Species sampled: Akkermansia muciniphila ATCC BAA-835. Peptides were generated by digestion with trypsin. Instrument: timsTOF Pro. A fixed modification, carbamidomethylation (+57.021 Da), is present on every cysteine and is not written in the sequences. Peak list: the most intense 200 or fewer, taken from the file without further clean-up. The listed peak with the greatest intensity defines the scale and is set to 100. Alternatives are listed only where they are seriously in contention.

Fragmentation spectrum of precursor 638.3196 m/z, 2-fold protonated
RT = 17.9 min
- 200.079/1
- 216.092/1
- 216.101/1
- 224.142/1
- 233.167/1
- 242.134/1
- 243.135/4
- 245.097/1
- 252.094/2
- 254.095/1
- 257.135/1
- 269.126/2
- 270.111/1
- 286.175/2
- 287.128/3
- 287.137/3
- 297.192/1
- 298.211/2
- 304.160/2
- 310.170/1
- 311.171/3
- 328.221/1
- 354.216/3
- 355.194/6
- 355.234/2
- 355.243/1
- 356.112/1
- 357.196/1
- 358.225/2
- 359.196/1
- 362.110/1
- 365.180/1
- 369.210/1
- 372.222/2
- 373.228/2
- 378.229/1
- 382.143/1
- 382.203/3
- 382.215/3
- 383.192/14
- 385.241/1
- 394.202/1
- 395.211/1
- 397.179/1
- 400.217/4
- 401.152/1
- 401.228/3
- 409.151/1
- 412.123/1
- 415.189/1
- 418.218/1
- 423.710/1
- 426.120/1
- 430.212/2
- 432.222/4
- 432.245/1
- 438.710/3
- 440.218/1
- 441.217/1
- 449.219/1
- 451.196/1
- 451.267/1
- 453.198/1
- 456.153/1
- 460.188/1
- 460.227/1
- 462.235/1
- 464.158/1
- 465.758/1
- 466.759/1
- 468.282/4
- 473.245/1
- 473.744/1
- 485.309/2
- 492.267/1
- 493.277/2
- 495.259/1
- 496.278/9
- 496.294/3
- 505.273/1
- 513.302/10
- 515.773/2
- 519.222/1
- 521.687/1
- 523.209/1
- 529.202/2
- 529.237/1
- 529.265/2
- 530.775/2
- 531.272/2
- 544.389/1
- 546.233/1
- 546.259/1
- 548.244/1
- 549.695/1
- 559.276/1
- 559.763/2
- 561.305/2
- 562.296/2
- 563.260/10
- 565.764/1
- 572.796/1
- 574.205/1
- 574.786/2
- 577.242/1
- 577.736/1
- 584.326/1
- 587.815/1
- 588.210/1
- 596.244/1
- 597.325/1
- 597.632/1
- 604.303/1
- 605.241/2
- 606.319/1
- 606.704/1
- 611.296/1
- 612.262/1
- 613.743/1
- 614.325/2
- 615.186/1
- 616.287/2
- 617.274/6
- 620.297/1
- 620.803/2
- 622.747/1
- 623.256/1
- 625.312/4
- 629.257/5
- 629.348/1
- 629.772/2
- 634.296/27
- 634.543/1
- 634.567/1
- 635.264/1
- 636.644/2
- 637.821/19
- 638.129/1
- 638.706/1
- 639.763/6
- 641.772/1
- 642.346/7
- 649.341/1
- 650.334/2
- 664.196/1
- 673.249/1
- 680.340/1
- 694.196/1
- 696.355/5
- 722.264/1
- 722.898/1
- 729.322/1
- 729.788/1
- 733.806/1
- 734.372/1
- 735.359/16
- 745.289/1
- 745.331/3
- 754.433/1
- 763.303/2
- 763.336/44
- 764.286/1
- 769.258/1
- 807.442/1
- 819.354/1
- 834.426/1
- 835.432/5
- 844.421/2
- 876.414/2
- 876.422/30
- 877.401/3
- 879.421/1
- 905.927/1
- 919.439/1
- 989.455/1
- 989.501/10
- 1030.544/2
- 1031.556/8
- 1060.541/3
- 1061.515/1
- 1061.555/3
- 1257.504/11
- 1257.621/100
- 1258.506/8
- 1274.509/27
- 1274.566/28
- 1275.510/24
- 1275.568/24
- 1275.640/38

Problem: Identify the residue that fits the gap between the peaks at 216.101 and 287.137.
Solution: Here the gap is 71.036, a match for alanine (A) with its residue mass of 71.037.

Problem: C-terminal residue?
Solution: R = arginine.

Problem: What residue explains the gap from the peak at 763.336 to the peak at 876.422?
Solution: The step is 113.086; leucine or isoleucine (L/I) has residue mass 113.084 and matches it.

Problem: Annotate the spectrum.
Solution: y2 +ER (304.16); y3 +Q (432.22); y4 +M (563.26); y5 +A (634.30); y6 +E (763.34); y7 +L (876.42); y7++ (438.71); y8 +L (989.50); y8++ (495.26); y9 +A (1060.54); y9++ (530.78); b2 +QS (216.10); b3 +A (287.14); b4 +L (400.22); b5 +L (513.30); b6 +E (642.35); b8 +AM (844.42); y3-NH3 (415.19); y4-NH3 (546.23); y5-H2O (616.29); y5-NH3 (617.27); y6-H2O (745.33); b3-H2O (269.13); b3-NH3 (270.11); b4-H2O (382.20); b4-NH3 (383.19); b5-NH3 (496.28); b6-NH3 (625.31); b7-NH3 (696.36); a4 (372.22); a5 (485.31); parent (1275.64); int ALL (298.21); int SALL (385.24); int EAMQ (460.19)

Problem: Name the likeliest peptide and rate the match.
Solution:
1. QSALLEAMQER, confident

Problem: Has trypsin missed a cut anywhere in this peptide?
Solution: No site was missed.

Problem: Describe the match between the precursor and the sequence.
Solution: Since the calculated m/z is 638.3217, the error works out to -3.3 ppm.